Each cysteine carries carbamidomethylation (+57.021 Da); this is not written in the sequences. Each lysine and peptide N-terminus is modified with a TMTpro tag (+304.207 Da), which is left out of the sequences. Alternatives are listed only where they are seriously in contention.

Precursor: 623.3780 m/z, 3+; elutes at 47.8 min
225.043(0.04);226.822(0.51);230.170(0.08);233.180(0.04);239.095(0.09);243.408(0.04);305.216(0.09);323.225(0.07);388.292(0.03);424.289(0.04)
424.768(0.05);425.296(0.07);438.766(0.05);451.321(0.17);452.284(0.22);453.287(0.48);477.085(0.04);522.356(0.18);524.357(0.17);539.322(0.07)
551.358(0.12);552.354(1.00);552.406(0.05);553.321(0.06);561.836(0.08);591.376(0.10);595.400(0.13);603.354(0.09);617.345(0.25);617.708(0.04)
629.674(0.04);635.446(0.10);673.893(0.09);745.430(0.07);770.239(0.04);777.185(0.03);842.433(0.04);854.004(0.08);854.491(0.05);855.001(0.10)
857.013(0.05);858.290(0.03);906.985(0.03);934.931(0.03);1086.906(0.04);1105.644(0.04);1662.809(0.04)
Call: RGGSTITQQLAK
Match probability: 0.90
PTMs: only the fixed ones
Error: -0.8 ppm
Matched intensity: 21%
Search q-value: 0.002
Source protein: Penicillin-binding protein (Bd0141, Q6MRE6)
Measured neutral mass: 1867.112 Da
Order not fixed by the main ion series: R1-I6, T7-Q8
Peak identities:
mz,ion
451.321,y1
522.356,y2
635.446,y3
438.766,b6^2
1105.644,b8
553.321,b8^2
617.345,b9^2
673.893,b10^2
745.430,b5-H2O
617.708,prec-NH3^3
305.216,cleaved tag

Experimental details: The sample material stems from Bdellovibrio bacteriovorus HD100. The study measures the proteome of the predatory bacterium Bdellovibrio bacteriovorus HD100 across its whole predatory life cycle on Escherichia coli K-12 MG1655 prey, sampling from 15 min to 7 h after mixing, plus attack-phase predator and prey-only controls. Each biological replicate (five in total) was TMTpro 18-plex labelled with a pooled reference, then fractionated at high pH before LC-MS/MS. The sample: strain: HD100 and K-12 MG1655; material: cell pellet; genotype: wild type; medium: Ca/HEPES buffer. The digesting enzyme was trypsin. Data were collected on Orbitrap Fusion Lumos.